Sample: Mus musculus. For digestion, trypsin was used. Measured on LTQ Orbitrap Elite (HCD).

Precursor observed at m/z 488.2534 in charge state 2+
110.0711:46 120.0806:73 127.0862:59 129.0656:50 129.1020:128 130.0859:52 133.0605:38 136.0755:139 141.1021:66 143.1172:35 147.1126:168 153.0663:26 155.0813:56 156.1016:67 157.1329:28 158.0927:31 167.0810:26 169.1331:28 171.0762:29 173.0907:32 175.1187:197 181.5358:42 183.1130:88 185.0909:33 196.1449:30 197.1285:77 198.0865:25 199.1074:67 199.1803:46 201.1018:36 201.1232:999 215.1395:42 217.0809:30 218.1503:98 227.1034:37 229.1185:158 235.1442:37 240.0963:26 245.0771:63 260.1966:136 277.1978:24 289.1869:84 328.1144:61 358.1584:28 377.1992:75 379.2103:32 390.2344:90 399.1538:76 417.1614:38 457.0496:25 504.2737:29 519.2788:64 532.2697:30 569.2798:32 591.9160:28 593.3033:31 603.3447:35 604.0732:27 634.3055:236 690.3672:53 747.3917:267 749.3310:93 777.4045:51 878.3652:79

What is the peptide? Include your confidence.
DILDETAAK
Match confidence: very high, 99%

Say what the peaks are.
147.11 → y1 +K
218.15 → y2 +A
289.19 → y3 +A
390.23 → y4 +T
519.28 → y5 +E
634.31 → y6 +D
747.39 → y7 +L
229.12 → b2 +DI
129.10 → y1-H2O
130.09 → y1-NH3
201.12 → a2
155.08 → int TA-H2O
173.09 → int TA
217.08 → int DE-CO
245.08 → int DE
358.16 → int LDE
417.16 → int DETA

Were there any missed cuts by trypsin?
None.

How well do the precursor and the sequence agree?
m/z (calc) = 488.2533; error = +0.2 ppm.